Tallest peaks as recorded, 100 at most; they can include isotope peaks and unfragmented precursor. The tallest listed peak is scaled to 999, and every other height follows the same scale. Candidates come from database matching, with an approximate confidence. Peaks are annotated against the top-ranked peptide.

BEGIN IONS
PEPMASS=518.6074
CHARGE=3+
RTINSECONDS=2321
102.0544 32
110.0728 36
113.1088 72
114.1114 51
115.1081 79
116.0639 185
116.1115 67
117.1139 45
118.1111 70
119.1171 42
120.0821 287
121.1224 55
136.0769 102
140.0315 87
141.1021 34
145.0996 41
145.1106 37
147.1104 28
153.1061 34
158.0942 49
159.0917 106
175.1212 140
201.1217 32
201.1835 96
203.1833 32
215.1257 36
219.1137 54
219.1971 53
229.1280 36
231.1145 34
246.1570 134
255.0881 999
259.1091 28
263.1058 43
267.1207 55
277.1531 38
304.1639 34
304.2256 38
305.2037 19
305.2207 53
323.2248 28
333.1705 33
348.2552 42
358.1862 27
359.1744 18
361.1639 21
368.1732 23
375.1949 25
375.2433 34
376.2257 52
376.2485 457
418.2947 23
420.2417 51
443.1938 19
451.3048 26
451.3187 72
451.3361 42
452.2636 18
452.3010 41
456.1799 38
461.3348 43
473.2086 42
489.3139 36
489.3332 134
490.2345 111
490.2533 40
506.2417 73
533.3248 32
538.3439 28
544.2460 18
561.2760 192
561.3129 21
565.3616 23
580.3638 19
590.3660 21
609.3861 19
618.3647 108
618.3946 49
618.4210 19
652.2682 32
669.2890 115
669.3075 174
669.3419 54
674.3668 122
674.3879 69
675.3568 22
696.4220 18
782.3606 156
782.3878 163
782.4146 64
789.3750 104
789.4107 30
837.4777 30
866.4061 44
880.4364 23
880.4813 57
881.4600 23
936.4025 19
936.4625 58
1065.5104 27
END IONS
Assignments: 175.1212 (y1) | 304.1639 (y2) | 490.2345 (y3) | 561.2760 (y4) | 674.3668 (y5) | 789.3750 (y6) | 936.4625 (y7) | 1065.5104 (y8) | 376.2485 (b1) | 489.3332 (b2) | 618.3647 (b3) | 880.4813 (b5) | 158.0942 (y1-NH3) | 473.2086 (y3-NH3) | 544.2460 (y4-NH3) | 348.2552 (a1) | 461.3348 (a2) | 102.0544 (Imm-E) | 159.0917 (Imm-W) | 113.1088 (reporter ion) | 114.1114 (reporter ion) | 115.1081 (reporter ion) | 116.1115 (reporter ion) | 117.1139 (reporter ion) | 118.1111 (reporter ion) | 119.1171 (reporter ion) | 121.1224 (reporter ion)
Rank 1: (+304.21)-AIEFDLAWER (confidence 99%)
Modifications: an iTRAQ 8-plex tag on the N-terminus
Calculated monoisotopic mass: 1552.8192 Da
Intensity explained: 34%
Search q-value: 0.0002
Neutral mass: 1552.800 Da
Order not shown by the fragments: none

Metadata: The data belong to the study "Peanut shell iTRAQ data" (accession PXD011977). Taxon: Arachis hypogaea. Conditions of this sample: run type: fraction series; material: shell; extract: high-pH reversed-phase peptide fraction; itraq channels: mixed treatment conditions. Enzyme: trypsin. The experiment used TripleTOF 5600 as its mass spectrometer.